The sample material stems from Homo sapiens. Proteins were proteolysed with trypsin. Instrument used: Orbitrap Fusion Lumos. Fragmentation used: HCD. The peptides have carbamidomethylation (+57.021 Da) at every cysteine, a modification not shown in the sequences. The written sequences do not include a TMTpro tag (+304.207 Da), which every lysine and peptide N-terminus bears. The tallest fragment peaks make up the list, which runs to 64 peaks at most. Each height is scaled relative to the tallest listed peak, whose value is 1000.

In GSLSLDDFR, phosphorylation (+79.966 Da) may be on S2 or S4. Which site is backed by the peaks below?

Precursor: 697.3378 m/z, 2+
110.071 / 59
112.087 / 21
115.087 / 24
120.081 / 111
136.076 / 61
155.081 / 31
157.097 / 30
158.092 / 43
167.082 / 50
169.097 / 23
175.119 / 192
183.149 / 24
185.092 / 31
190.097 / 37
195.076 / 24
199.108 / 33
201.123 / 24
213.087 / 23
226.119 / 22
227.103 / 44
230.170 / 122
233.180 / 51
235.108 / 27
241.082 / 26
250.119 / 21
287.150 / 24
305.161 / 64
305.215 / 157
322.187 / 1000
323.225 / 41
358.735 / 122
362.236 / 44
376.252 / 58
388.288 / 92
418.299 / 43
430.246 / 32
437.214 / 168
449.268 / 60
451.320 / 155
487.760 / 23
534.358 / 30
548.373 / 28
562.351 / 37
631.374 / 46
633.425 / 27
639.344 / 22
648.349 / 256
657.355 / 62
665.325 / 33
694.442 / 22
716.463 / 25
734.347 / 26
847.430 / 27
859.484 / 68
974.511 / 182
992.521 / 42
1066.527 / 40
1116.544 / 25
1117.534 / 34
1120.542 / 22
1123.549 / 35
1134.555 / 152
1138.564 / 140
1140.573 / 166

Modification at S4 explains b2+ at 449.268 and b3+ at 562.351; modification at S2 does not. Position of the modification: S4. Written out: GSLS(+79.97)LDDFR.

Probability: 99%
Matched peaks: [(322.19, "y2+"), (648.35, "parent-H3PO4++"), (175.12, "y1+"), (974.51, "b7-H3PO4+"), (437.21, "y3+"), (305.22, "cleaved tag"), (120.08, "immonium F"), (859.48, "b6-H3PO4+"), (305.16, "y2-NH3+"), (449.27, "b2+"), (631.37, "b4-H3PO4+"), (362.24, "b1+"), (158.09, "y1-NH3+"), (562.35, "b3+"), (665.33, "y5+"), (534.36, "a3+"), (847.43, "y7-H3PO4+"), (734.35, "y6-H3PO4+"), (201.12, "internal SL"), (112.09, "immonium R-NH3")]